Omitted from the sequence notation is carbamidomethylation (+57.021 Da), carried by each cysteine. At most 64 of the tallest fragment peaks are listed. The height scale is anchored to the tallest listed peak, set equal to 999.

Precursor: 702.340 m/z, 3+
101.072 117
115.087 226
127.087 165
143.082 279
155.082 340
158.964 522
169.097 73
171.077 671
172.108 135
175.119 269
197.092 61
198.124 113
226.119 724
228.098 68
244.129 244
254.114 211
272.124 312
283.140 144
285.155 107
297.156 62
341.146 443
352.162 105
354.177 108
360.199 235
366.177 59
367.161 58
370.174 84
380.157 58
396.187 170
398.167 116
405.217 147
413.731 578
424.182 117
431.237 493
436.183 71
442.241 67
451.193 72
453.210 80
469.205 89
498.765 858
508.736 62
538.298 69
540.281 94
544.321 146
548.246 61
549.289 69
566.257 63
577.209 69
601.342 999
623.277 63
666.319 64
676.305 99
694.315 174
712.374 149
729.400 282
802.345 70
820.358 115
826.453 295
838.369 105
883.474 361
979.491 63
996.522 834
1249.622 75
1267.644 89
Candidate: GSPGADGPAGAP[+15.9949]GTP[+15.9949]GPQGIAGQR (confidence 0.70)
Explained peaks:
ion	m/z
y1	175.119
y3	360.199
y4	431.237
y5	544.321
y6	601.342
y7	729.400
y8	826.453
y8++	413.731
y9	883.474
y9++	442.241
y10	996.522
y10++	498.765
y11++	549.289
y13	1267.644
b5	370.174
b11	838.369
y7-NH3	712.374
y8-NH3++	405.217
y10-NH3	979.491
y11-H2O++	540.281
y13-H2O	1249.622
b5-H2O	352.162
b11-H2O	820.358
PG-CO internal	127.087
P[+15.9949]G-CO internal	143.082
PG internal	155.082
PA internal	169.097
P[+15.9949]G internal	171.077
PQ-CO internal	198.124
PQ internal	226.119
P[+15.9949]GT-H2O internal	254.114
P[+15.9949]GT internal	272.124
GPQ internal	283.140
PAGA internal	297.156
PGAD internal	341.146
P[+15.9949]GPQ internal	396.187
PGADG internal	398.167
P[+15.9949]GPQG internal	453.210
imm. Q	101.072

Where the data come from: organism=Homo sapiens. Sample conditions: material: Achilles tendon; extract: interfascicular matrix (laser capture). Protease used: trypsin. MS used: Q Exactive.